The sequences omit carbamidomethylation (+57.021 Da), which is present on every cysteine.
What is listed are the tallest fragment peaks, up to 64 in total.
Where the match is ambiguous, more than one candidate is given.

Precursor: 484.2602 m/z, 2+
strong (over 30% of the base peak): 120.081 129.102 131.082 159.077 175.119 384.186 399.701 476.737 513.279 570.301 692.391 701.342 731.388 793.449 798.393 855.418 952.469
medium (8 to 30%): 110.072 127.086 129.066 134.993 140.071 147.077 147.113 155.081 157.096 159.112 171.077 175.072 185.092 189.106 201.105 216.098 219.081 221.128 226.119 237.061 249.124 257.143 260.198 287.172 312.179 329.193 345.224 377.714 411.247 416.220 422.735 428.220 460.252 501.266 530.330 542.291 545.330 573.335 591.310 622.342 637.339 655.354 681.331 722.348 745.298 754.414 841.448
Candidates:
1. SSTFDAVLK	90%
Share of listed intensity explained: 16%; Cleavages seen: 5 of 8; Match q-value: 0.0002; Protein's organism: Mus musculus; Measured neutral mass: 966.506 Da; Order taken from the database: D5-V7
What each peak is: 692.391 -> y6; 120.081 -> immonium F; 129.102 -> y1-H2O; 793.449 -> y7; 147.077 -> a2; 545.330 -> y5; 147.113 -> y1; 175.072 -> b2; 260.198 -> y2

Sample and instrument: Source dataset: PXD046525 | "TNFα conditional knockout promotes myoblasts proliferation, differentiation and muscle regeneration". The sample under study is from Mus musculus. Recorded for this sample: material: primary myoblasts; genotype: floxed control (Tnf flox); time: 2 days differentiation; extract: nuclear protein fraction. The peptides come from proteins digested with trypsin. Measured on Orbitrap Exploris 480 (HCD).